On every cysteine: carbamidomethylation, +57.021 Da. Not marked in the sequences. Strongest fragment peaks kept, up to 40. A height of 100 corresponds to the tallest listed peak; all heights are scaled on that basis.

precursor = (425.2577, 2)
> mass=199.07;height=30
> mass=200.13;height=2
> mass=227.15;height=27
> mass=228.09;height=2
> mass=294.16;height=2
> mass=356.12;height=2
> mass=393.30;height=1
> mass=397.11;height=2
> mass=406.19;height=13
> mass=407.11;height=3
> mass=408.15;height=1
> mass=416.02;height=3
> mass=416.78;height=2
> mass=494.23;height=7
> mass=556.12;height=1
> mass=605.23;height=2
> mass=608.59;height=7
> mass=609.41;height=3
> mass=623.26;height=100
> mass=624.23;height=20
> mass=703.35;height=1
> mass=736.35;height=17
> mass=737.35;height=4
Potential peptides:
  ILESLFK: 99%
Chemical formula: C41H68N8O11
Calculated mass: 848.5008 Da
Cleavages seen: 5 of 6
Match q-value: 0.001
Fragment assignments: y2 (294.16), y4 (494.23), y5 (623.26), y6 (736.35), b2 (227.15), b3 (356.12), b6 (703.35), y5-H2O (605.23), a2 (199.07), y5 13C (624.23), y6 13C (737.35)

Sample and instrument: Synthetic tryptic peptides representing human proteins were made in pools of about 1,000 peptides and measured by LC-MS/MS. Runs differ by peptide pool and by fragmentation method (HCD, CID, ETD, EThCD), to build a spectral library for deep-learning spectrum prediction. The sample: run type: standard; material: synthetic tryptic peptide pool. The mass spectrometer used was Orbitrap Fusion ETD, with CID as the fragmentation method. Expect fragment mass errors of up to 0.5 m/z. No biological sample was used; the peptides were synthesised.